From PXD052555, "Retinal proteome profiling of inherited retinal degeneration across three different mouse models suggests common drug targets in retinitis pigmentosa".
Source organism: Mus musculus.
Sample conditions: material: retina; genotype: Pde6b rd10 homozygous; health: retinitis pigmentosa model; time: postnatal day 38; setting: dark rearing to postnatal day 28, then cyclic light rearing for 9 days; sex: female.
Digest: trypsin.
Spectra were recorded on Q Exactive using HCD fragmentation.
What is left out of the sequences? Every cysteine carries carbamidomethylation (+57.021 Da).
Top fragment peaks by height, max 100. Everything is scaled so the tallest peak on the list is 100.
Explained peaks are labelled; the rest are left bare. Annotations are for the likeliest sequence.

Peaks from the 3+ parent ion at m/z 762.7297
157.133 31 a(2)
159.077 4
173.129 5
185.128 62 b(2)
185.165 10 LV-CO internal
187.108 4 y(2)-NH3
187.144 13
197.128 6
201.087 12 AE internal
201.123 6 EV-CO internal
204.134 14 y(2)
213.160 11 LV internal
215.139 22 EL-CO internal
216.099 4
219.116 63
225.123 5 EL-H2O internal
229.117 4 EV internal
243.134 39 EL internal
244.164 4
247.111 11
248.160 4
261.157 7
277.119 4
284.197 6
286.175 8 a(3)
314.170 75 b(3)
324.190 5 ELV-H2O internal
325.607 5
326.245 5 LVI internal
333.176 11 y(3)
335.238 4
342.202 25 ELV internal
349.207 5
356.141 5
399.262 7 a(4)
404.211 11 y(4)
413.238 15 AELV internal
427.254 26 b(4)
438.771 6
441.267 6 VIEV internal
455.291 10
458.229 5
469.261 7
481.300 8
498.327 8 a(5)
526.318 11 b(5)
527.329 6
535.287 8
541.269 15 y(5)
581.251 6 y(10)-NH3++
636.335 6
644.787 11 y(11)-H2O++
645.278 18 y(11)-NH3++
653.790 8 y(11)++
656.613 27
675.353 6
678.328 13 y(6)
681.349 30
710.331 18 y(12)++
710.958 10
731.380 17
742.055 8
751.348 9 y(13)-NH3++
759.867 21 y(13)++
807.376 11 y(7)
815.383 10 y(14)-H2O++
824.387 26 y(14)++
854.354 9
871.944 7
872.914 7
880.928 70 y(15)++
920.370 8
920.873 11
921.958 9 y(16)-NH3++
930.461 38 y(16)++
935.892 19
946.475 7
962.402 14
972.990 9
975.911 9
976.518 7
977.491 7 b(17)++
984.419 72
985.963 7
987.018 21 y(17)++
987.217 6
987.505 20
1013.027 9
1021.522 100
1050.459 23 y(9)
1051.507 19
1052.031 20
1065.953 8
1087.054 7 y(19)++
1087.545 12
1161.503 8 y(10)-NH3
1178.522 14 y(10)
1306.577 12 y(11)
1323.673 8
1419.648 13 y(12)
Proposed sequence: LAELVIEVLQQNEEHHAEGK - almost certain
Chemical formula: C99H160N28O34; Theoretical neutral mass: 2285.1652 Da; Mass error: +0.9 ppm; Explained intensity: 54%; From protein: Isoform 4 of Calcium-dependent secretion activator 1 (Cadps, Q80TJ1-4); Residues: 887-906; Neutral mass: 2285.167 Da